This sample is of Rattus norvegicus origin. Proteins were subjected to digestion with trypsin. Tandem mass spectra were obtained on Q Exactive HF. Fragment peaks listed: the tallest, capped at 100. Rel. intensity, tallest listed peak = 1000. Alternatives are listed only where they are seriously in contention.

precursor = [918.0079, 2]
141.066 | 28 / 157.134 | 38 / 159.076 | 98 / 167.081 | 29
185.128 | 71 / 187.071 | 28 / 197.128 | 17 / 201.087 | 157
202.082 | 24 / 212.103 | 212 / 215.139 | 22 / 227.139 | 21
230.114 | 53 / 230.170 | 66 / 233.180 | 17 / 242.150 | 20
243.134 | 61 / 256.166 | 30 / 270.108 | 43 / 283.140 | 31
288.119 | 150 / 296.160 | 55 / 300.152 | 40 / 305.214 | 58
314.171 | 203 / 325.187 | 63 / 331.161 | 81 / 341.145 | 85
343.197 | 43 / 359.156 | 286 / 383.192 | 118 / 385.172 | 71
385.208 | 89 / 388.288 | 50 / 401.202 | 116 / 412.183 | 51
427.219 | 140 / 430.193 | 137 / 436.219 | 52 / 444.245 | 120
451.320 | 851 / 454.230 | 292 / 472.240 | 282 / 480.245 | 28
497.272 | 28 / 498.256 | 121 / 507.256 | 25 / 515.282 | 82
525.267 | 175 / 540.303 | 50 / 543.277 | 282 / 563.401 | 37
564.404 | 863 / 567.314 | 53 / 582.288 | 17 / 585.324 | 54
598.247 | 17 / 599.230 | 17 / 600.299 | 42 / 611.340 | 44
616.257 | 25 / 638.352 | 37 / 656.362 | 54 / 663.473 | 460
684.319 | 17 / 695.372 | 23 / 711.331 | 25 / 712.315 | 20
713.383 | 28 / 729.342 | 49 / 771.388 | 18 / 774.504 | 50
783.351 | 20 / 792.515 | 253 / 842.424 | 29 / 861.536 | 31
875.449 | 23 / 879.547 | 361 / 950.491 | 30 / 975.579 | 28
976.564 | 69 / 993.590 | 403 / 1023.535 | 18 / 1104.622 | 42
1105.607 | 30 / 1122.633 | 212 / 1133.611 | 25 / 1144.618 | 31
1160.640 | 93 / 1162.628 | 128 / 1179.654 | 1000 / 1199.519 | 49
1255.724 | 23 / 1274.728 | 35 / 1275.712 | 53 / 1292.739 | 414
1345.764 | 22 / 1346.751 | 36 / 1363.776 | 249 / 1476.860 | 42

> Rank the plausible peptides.
- ASAELALGENSEVLK[+304.2071] - firm, 99%

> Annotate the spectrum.
451.320,y1
564.404,y2
663.473,y3
792.515,y4
879.547,y5
993.590,y6
1122.633,y7
1179.654,y8
1292.739,y9
1363.776,y10
1476.860,y11
159.076,b2
230.114,b3
359.156,b4
472.240,b5
543.277,b6
656.362,b7
713.383,b8
842.424,b9
774.504,y4-H2O
861.536,y5-H2O
975.579,y6-H2O
976.564,y6-NH3
1104.622,y7-H2O
1105.607,y7-NH3
1162.628,y8-NH3
1274.728,y9-H2O
1275.712,y9-NH3
1345.764,y10-H2O
1346.751,y10-NH3
141.066,b2-H2O
212.103,b3-H2O
341.145,b4-H2O
454.230,b5-H2O
525.267,b6-H2O
638.352,b7-H2O
695.372,b8-H2O
331.161,a4
444.245,a5
515.282,a6
157.134,int LA-CO
185.128,int LA
187.071,int GE
201.087,int AE
202.082,int NS
215.139,int EL-CO
242.150,int ALG
243.134,int EL
270.108,int SAE-H2O
288.119,int SAE
296.160,int AEL-H2O
314.171,int AEL
385.208,int AELA
401.202,int SAEL
430.193,int NSEV
305.214,cleaved tag

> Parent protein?
Aspartate aminotransferase, mitochondrial (Got2, P00507), residues 108 to 122; it is shared, with other genes numbering 1.

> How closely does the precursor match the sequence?
theoretical_mz=918.0077; error=+0.2 ppm.

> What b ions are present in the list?
b2, b3, b4, b5, b6, b7, b8 and b9.